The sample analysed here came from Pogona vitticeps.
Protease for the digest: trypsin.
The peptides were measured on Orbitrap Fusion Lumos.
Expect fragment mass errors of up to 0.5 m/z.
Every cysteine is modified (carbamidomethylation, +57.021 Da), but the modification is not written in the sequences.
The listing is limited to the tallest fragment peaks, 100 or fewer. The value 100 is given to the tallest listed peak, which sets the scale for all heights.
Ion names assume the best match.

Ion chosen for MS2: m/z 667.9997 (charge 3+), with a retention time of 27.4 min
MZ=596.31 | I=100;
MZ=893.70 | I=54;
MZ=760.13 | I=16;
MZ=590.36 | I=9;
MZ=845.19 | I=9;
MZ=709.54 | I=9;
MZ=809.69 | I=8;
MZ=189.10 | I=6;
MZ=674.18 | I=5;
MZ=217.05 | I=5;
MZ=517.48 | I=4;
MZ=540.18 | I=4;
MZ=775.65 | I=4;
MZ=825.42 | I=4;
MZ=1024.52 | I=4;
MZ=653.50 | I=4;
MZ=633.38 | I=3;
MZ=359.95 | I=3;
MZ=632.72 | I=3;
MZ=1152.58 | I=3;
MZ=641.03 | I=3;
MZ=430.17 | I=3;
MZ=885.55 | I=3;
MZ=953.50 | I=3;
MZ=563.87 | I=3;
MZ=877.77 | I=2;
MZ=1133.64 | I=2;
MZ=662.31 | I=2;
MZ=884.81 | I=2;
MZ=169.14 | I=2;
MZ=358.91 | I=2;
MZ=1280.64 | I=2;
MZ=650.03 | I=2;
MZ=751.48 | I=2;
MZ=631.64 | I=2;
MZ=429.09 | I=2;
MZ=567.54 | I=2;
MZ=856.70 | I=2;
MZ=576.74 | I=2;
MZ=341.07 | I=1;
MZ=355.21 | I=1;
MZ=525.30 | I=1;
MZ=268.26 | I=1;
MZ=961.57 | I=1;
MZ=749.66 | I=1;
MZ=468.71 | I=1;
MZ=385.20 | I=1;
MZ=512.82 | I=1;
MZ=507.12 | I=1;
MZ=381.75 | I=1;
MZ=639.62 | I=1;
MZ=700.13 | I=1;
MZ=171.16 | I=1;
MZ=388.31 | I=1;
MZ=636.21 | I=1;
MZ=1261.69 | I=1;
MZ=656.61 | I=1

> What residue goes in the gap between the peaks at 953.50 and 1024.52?
Spacing 71.02 -> alanine (A), residue mass 71.04.

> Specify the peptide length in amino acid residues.
Its length is 18 residues.

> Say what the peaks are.
189.10 = a2 | 217.05 = b2 | 540.18 = y14^3 | 563.87 = y15^3 | 590.36 = y16-H2O^3 or y16-NH3^3 | 596.31 = y16^3 | 641.03 = y11^2 | 653.50 = y5 | 709.54 = y12^2 | 760.13 = y13^2 | 809.69 = y14^2 | 825.42 = y7 | 845.19 = y15^2 | 893.70 = y16^2 | 953.50 = y8 | 1024.52 = y9 | 1152.58 = y10 | 1280.64 = y11

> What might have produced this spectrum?
SEPAVTHQKAQGDQHVNR (confidence 0.99)